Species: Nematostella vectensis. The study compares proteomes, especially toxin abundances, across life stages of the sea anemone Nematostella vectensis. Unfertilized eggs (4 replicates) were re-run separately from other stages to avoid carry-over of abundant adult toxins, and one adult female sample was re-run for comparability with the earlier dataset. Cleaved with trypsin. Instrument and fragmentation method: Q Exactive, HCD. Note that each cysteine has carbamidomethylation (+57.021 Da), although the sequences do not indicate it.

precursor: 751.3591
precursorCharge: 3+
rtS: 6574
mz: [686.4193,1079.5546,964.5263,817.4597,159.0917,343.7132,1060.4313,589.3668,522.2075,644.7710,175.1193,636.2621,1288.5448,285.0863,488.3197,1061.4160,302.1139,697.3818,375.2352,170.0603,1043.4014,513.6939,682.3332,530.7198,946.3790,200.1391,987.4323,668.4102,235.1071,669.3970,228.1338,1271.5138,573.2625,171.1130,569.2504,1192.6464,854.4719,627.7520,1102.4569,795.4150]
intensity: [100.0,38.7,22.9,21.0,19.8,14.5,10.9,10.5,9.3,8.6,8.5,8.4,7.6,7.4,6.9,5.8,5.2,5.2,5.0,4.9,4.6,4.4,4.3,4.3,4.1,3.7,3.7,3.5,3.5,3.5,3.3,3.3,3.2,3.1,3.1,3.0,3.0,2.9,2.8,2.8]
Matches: {"WDDTKGDQNIDFMPTILSR": 0.99}
Formula: C98H150N26O33S
Theoretical neutral mass: 2251.0579 Da
Share of listed intensity explained: 84%
Bonds covered: 10 of 18
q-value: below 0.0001
Protein: DNA replication licensing factor MCM5 (NEMVEDRAFT_v1g238608, A7RIT1)
Protein positions: 491-509
Protein's organism: Nematostella vectensis
Order not fixed by the main ion series: W1-D2, D3-N9, L17-S18
Identified fragments:
ion	m/z
imm. W	159.0917
y1+	175.1193
int. NI-CO	200.1391
int. NI	228.1338
b2+	302.1139
y6++	343.7132
y3+	375.2352
y4+	488.3197
b9-NH3++	522.2075
b9++	530.7198
y5+	589.3668
b11-NH3++	636.2621
b11++	644.7710
y6-H2O+	668.4102
y6-NH3+	669.3970
y6+	686.4193
y7+	817.4597
y8+	964.5263
b9-NH3+	1043.4014
b9+	1060.4313
y9+	1079.5546
y10+	1192.6464
b11-NH3+	1271.5138
b11+	1288.5448